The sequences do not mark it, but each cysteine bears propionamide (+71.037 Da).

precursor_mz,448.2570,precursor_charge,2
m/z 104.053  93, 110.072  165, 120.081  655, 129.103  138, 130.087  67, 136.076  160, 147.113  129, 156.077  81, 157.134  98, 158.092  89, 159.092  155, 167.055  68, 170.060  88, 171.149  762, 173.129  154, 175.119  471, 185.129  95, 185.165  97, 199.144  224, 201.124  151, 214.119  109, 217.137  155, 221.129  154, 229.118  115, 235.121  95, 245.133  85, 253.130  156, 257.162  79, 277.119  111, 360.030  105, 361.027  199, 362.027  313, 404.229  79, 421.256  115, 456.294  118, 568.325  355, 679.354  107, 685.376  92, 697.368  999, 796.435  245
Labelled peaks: 120.081 imm. F; 158.092 y1-NH3; 171.149 a2; 175.119 y1; 199.144 b2; 201.124 int. VE-CO; 229.118 int. VE; 257.162 y2-NH3; 277.119 int. EF; 404.229 y3-NH3; 421.256 y3; 568.325 y4; 679.354 y5-H2O; 697.368 y5; 796.435 y6
Interpretation: VVEFFVR 99%
Modified residues: none
Monoisotopic mass: 894.4963 Da
Mass error: +3.5 ppm
Bonds covered: 5 of 6
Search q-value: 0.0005

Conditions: Enzyme: trypsin. These spectra were measured on Q Exactive.